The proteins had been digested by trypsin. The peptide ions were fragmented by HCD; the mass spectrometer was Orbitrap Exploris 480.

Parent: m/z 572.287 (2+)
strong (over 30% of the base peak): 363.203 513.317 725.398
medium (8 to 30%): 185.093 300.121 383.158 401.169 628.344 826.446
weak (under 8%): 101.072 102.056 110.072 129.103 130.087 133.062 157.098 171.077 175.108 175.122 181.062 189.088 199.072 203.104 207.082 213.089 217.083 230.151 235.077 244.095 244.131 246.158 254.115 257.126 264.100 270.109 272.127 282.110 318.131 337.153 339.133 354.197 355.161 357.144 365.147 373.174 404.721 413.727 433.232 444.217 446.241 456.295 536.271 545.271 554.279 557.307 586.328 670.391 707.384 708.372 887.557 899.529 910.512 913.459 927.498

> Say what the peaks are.
y1: 175.122
y2: 246.158
y4: 456.295
y5: 513.317
y6: 628.344
y7: 725.398
y7^2: 363.203
y8: 826.446
y8^2: 413.727
y9: 927.498
b2: 217.083
b3: 318.131
y7-H2O: 707.384
y7-NH3: 708.372
y7-H2O^2: 354.197
y8-H2O^2: 404.721
b2-H2O: 199.072
b3-H2O: 300.121
b4-H2O: 401.169
a1: 102.056
a2: 189.088
internal TT-CO: 175.108
internal PD-CO: 185.093
internal TT: 203.104
internal PD: 213.089
internal PDG: 270.109

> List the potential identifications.
ESTTPDGPIAR
Confidence: 0.99

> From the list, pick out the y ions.
y1, y2, y4, y5, y6, y7, y8 and y9.